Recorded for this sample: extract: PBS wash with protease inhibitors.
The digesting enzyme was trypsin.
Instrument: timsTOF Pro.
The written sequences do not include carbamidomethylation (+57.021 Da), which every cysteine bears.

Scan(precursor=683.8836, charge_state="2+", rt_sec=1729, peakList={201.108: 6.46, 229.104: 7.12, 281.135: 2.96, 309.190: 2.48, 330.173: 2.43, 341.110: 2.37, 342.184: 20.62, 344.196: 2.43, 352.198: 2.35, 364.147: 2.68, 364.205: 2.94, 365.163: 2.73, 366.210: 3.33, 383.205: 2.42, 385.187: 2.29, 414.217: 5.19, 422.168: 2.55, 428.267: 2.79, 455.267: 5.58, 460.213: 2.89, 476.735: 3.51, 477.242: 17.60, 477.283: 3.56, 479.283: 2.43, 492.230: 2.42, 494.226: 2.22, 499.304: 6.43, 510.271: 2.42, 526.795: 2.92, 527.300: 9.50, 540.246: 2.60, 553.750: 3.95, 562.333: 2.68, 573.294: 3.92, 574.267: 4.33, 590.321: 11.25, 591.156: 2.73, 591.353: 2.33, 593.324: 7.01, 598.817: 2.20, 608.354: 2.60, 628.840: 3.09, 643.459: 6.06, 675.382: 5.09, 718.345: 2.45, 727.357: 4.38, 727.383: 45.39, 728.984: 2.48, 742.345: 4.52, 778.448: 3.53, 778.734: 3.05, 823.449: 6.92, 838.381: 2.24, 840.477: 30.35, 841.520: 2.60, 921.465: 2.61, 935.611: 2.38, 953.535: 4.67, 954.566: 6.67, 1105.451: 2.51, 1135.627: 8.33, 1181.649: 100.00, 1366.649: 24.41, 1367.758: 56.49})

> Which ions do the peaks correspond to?
y5: 477.24
y6 +L: 590.32
y7 +H: 727.38
y8 +I: 840.48
y9^2+ +I: 477.28
y11 +PM: 1181.65
b4: 414.22
b5 +I: 527.30
y5-NH3: 460.21
y6-NH3: 573.29
y8-NH3: 823.45
b5-NH3: 510.27
a5: 499.30
precursor-NH3^2+: 675.38
internal PMI: 342.18
internal PMII: 455.27

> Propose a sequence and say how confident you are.
1. GKPMIIHLGGTSR (confidence 0.99)